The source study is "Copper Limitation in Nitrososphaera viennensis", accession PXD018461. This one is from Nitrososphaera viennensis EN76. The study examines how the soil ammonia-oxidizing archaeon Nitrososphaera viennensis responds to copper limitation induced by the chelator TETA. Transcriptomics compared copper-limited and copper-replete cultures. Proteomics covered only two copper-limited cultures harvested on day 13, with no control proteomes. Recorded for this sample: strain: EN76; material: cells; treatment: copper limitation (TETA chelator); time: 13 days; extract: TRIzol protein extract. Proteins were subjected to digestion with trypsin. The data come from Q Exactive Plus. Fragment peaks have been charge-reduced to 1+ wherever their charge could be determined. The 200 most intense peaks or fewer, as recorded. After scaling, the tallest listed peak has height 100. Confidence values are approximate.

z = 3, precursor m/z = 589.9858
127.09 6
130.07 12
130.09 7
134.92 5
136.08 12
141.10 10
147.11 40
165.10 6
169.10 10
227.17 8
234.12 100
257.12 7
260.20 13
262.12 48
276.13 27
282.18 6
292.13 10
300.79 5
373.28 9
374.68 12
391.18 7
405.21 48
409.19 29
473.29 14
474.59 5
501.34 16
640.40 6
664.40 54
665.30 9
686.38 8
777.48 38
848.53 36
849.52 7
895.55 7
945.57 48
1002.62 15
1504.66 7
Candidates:
1. NFFQQTGPALYQILK	99%
Formula: C84H126N20O22
Mass error: +0.0 ppm
Matched intensity: 86%
From protein: Deoxyhypusine synthase (dys1, A0A060HMS3)
Organism: Nitrososphaera viennensis
Residues whose order the peaks leave open: N1-F2, T6-G7
Fragment annotation: [(147.11, "y1+"), (260.20, "y2+"), (373.28, "y3+"), (501.34, "y4+"), (664.40, "y5+"), (777.48, "y6+"), (848.53, "y7+"), (945.57, "y8+"), (473.29, "y8++"), (262.12, "b2+"), (409.19, "b3+"), (665.30, "b5+"), (130.09, "y1-NH3+"), (391.18, "b3-H2O+"), (234.12, "a2+"), (141.10, "internal PA-CO"), (169.10, "internal PA"), (257.12, "internal QQ"), (276.13, "internal FQ"), (282.18, "internal PAL"), (292.13, "internal YQ"), (405.21, "internal LYQ"), (686.38, "internal PALYQI"), (136.08, "Imm-Y")]